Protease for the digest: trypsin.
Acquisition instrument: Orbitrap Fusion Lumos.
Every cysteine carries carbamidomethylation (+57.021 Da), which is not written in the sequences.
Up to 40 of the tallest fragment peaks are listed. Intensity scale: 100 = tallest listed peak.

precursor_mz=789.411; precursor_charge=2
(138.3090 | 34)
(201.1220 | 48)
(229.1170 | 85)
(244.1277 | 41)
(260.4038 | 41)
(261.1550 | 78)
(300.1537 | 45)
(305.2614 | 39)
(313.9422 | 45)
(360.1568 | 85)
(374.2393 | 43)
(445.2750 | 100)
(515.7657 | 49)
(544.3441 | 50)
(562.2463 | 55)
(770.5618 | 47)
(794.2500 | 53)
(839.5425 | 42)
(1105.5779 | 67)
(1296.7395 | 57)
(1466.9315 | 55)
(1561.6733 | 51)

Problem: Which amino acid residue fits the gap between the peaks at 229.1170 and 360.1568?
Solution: Observed 131.0398, residue mass 131.0405, matched to methionine (M).

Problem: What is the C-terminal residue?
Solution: Lysine, written K.

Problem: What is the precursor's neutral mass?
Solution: That works out to 1576.807 Da: (m/z − 1.00728) × 2.

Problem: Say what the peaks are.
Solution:
445.2750	y4
360.1568	b3
229.1170	b2
261.1550	y2
1105.5779	y10
544.3441	y5
201.1220	a2
300.1537	int ADL
374.2393	y3
244.1277	y2-NH3

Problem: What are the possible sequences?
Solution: IDMLDFADLVALNK
Match probability: 0.99

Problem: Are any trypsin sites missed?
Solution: No, none.

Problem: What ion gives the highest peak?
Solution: The peak at m/z 445.2750 comes from y4, that is, the last 4 residues (ALNK), charge 1+.